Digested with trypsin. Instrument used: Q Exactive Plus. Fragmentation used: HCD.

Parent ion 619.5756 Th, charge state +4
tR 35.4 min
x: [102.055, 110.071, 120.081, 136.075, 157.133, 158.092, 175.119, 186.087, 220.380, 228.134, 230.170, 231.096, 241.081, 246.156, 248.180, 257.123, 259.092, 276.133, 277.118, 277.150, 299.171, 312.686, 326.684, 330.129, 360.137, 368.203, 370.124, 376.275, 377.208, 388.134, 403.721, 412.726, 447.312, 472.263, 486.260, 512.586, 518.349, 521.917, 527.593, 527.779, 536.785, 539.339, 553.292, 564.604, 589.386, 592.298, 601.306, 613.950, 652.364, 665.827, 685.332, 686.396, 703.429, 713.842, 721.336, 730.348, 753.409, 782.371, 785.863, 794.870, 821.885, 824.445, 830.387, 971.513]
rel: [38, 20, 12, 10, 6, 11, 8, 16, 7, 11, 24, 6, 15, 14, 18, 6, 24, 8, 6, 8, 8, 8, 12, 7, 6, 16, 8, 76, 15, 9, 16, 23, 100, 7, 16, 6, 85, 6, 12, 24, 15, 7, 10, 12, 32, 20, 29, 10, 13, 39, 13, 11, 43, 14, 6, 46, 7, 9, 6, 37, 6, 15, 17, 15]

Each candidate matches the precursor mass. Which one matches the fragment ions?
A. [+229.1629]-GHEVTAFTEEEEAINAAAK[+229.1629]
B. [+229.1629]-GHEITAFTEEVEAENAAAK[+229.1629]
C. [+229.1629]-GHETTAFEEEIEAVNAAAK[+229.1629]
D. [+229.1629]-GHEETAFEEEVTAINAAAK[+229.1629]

A, sequence [+229.1629]-GHEVTAFTEEEEAINAAAK[+229.1629]. Count of matched b and y ions: 21 for A, 7 for B, 7 for C and 9 for D.

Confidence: very strong
Identified fragments: 102.055: Imm-E; 110.071: Imm-H; 120.081: Imm-F; 158.092: int NA-28; 186.087: int NA; 228.134: int IN; 230.170: cleaved tag; 231.096: int TE; 241.081: int EE-18; 257.123: int NAA; 259.092: int EE; 277.150: b3^2; 299.171: int AIN; 326.684: b4^2; 330.129: int EEA; 360.137: int TEE; 368.203: b5-18^2; 370.124: int EEE-18; 376.275: y1; 377.208: b5^2; 388.134: int EEE; 403.721: b6-18^2; 412.726: b6^2; 447.312: y2; 486.260: b7^2; 518.349: y3; 527.779: b8-18^2; 536.785: b8^2; 553.292: b3; 589.386: y4; 592.298: b9-18^2; 601.306: b9^2; 652.364: b4; 665.827: b10^2; 686.396: y5-17; 703.429: y5; 721.336: b11-18^2; 730.348: b11^2; 753.409: b5; 785.863: b12-18^2; 794.870: b12^2; 824.445: b6; 830.387: b13^2; 971.513: b7